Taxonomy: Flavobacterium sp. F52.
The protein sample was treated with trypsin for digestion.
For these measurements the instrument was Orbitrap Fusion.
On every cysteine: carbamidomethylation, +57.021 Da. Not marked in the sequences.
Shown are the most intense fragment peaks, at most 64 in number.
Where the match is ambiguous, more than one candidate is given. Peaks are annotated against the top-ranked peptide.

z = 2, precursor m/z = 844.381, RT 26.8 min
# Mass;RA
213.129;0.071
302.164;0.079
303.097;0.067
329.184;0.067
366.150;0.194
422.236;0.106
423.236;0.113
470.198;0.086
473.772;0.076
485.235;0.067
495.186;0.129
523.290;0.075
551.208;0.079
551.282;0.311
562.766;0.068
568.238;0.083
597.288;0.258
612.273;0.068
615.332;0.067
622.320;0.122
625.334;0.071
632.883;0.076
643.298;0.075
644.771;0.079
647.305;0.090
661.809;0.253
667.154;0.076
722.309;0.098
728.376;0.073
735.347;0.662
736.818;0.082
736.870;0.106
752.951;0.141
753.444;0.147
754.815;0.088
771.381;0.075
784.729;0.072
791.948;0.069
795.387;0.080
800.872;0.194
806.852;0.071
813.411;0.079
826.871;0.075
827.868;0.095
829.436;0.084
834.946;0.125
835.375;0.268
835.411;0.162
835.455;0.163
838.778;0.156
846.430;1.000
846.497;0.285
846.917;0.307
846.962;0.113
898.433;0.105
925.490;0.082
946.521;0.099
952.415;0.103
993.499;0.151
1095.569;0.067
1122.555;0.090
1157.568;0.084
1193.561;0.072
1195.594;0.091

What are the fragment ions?
366.150 = b3, 422.236 = y4, 495.186 = b4, 551.282 = y5, 597.288 = y11^2, 622.320 = y6, 661.809 = y12^2, 735.347 = y13^2, 800.872 = y14^2, 835.375 = parent-H2O^2, 952.415 = b8, 993.499 = y9, 1122.555 = y10, 1193.561 = y11

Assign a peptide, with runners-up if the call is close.
SMFEAEEKNAEGFAK [99%]

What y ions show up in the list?
y4, y5, y6, y9, y10, y11, y12, y13 and y14.

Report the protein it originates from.
Proline--tRNA ligase (proS, A0A246GAZ9, Flavobacterium columnare), residues 73 to 87 (shared; other genes: 1).

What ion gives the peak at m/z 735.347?
The identity of the m/z 735.347 peak is y13^2: the last 13 residues (FEAEEKNAEGFAK), charge 2+.

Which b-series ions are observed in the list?
b3, b4 and b8.